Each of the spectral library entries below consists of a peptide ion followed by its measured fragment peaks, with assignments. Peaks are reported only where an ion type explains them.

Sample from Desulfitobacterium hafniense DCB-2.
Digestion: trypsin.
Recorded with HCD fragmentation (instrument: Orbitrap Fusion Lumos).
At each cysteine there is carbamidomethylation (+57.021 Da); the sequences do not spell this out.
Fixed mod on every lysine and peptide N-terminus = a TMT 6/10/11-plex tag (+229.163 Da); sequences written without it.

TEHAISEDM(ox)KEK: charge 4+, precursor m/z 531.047
110.072 53 immonium H
230.172 90 tag ion
299.166 100 b3++
331.220 10 b1
334.684 33 b4++
376.278 54 y1
460.264 84 b2
505.320 13 y2
569.329 12 a3
597.324 43 b3
638.866 65 y7-CH4SO++
668.361 25 b4
670.865 13 y7++
Probability correct: 0.99

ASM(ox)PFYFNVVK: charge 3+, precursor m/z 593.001
120.082 21 immonium F
136.077 25 immonium Y
186.125 6 internal NV-CO
214.120 3 internal NV
217.135 26 internal PF-CO
230.172 15 tag ion
245.131 3 internal PF
262.121 10 internal FN
283.147 6 internal FY-CO
301.210 4 b1
311.142 3 internal FY
360.248 2 a2
361.190 3 internal FNV
370.232 10 b2-H2O
376.279 44 y1
388.243 16 b2
425.186 2 internal YFN
471.281 13 b3-CH4SO
475.349 73 y2
517.269 3 b3-H2O
535.280 100 b3
568.335 1 b4-CH4SO
574.418 16 y3
671.435 4 y4-NH3
688.462 18 y4
715.404 12 b5-CH4SO
751.408 8 a5
779.403 22 b5
818.505 4 y5-NH3
835.531 11 y5
878.469 6 b6-CH4SO
914.473 5 a6
942.467 11 b6
981.569 2 y6-NH3
998.596 3 y6
1139.582 2 b8-CH4SO
1140.584 2 b8-CH4SO isotope
Probability correct: 0.99

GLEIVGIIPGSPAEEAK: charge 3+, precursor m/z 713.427
141.104 5 internal PA-CO
155.083 10 internal PG
157.099 2 internal VG
169.099 7 internal PA
185.094 2 internal SP
201.089 1 internal AE
224.105 3 internal PGS-H2O
230.172 11 tag ion
238.121 4 internal SPA-H2O
242.116 12 internal PGS
256.132 2 internal SPA
287.194 3 b1
298.143 6 internal PAE
339.170 1 internal PGSP
372.285 3 a2
376.280 15 y1
400.280 5 b2
410.207 2 internal PGSPA
427.186 3 internal PAEE
428.246 1 y6-H2O++
437.252 8 y6++
447.317 23 y2
471.763 2 y7-H2O++
480.768 1 y7++
498.224 1 internal PAEEA
501.329 5 a3
529.324 38 b3
539.251 2 internal PGSPAE
557.806 5 y9++
558.350 2 y3-H2O
576.361 19 y3
614.413 7 a4
624.398 2 b4-H2O
642.409 41 b4
687.394 4 y4-H2O
705.405 20 y4
741.478 21 b5
770.505 1 a6
776.442 14 y5
798.499 100 b6
855.486 1 y6-H2O
873.496 26 y6
883.590 13 a7
911.585 36 b7
942.518 1 y7-H2O
960.529 4 y7
996.674 1 a8
1017.550 7 y8
1024.669 10 b8
1096.593 3 y9-H2O
1114.604 30 y9
Probability correct: 0.99